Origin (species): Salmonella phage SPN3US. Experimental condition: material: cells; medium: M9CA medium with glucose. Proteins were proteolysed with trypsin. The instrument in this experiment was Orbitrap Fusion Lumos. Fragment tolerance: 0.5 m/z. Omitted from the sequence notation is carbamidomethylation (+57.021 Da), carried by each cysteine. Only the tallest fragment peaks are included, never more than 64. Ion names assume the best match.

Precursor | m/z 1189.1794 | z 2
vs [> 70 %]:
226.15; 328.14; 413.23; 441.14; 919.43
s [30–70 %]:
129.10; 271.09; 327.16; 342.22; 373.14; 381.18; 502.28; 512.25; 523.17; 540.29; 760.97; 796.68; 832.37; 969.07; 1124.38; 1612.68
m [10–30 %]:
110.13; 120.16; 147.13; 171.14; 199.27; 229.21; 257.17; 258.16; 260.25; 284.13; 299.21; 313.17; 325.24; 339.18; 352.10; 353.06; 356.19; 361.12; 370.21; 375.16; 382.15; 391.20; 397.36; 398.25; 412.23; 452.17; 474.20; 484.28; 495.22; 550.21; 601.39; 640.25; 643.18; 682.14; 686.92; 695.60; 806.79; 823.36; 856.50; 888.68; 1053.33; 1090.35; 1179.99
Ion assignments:
147.13,y1 +K
260.25,y2 +L
373.14,y3 +L
502.28,y4 +E
601.39,y5 +V
856.50,y8 +AAL
1612.68,y15
919.43,y17^2 +PK
969.07,y18^2 +V
271.09,b3 +AAQ
328.14,b4 +G
441.14,b5 +I
540.29,b6 +V
832.37,b17^2
129.10,y1-H2O
356.19,y3-NH3
484.28,y4-H2O
523.17,b6-NH3
413.23,a5
512.25,a6
1179.99,precursor-H2O^2
Proposed sequence: AAQGIVPKPLDATQMAALVELLK (confidence 0.99)
Mods: none; Elemental formula: C107H185N27O31S; Intensity explained: 44%; Bonds covered: 12 of 22; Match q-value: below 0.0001; Stretches of unproven order: A1-Q3, P7-K8, P9-M15